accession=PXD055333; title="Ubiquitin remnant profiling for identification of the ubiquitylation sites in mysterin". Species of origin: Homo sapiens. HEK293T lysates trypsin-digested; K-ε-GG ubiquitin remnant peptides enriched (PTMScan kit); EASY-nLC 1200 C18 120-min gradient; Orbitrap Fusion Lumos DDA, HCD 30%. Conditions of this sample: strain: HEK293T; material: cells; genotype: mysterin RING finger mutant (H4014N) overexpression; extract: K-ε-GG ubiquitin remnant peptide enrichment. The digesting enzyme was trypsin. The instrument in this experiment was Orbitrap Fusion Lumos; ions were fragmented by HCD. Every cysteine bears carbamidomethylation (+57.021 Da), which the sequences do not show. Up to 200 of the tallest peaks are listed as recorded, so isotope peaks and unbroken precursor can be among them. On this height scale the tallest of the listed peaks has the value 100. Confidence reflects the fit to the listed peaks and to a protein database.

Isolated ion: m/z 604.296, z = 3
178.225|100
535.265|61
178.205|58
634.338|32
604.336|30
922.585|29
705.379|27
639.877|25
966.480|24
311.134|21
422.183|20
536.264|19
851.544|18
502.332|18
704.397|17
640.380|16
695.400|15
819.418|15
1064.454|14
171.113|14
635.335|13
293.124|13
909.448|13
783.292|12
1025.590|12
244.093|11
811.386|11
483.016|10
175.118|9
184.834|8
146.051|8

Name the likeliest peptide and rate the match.
1. LGTDESK[GG]FNAVLCSR [confident]

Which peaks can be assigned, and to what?
171.11 -> b2, 175.12 -> y1, 422.18 -> y3, 535.27 -> y4, 536.26 -> y4+i, 634.34 -> y5, 705.38 -> y6, 819.42 -> y7, 966.48 -> y8